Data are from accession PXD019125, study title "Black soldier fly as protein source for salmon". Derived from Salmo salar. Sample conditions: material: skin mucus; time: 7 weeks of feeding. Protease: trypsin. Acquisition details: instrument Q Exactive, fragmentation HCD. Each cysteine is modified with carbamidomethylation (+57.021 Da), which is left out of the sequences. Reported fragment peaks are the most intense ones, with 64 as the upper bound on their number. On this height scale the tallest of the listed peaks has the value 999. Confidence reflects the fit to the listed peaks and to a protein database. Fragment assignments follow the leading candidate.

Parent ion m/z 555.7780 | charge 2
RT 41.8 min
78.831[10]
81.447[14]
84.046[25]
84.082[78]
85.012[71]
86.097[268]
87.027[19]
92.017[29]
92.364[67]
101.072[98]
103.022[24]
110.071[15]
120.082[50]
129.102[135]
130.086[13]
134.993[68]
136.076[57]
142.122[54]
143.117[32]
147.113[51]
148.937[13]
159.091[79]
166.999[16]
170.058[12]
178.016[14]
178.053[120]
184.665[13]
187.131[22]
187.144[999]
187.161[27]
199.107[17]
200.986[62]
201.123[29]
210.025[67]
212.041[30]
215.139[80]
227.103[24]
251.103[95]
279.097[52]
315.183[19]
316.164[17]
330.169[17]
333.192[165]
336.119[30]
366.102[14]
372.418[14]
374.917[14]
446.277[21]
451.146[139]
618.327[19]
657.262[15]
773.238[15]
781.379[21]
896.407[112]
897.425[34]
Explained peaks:
y1 +K 147.113
y2 +W 333.192
y3 +I 446.277
y5 +GD 618.327
y6 +Y 781.379
y7 +D 896.407
b2 +TI 215.139
b3 +D 330.169
y1-H2O 129.102
y1-NH3 130.086
y2-H2O 315.183
y2-NH3 316.164
a2 187.144
internal-DY-CO 251.103
internal-DY 279.097
internal-DYG 336.119
internal-DYGD 451.146
Imm-K-NH3 84.082
Imm-L/I 86.097
Imm-Y 136.076
Imm-W 159.091
Peptide matches: {"TIDYGDIWK": "confident"}
Share of listed intensity explained: 68%
Bond coverage: 6 of 8
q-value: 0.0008
Precursor neutral mass: 1109.541 Da